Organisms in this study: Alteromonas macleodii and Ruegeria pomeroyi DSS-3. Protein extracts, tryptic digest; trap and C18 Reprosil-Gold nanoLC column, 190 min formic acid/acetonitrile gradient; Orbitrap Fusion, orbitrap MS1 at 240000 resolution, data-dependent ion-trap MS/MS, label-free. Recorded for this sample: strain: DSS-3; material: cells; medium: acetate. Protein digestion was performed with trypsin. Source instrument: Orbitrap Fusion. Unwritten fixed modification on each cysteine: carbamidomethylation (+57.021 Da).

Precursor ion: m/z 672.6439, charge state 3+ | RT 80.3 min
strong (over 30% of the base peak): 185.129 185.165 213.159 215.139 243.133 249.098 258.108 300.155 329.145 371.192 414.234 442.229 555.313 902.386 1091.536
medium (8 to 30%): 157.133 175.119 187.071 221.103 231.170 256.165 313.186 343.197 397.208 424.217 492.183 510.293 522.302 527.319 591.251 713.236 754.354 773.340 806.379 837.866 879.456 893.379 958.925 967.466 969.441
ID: VLEESDDHPDVEELYAR (99%)
Calculated monoisotopic mass: 2014.9120 Da
Error: -1.0 ppm
Intensity explained: 32%
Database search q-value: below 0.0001
Taxon: Ruegeria pomeroyi
Marked peaks:
y1+	175.12
a2+	185.17
b2+	213.16
y4+	522.30
y13++	773.34
y14++	837.87
y7+	879.46
y15-H2O++	893.38
y15++	902.39
y16++	958.93
y9+	1091.54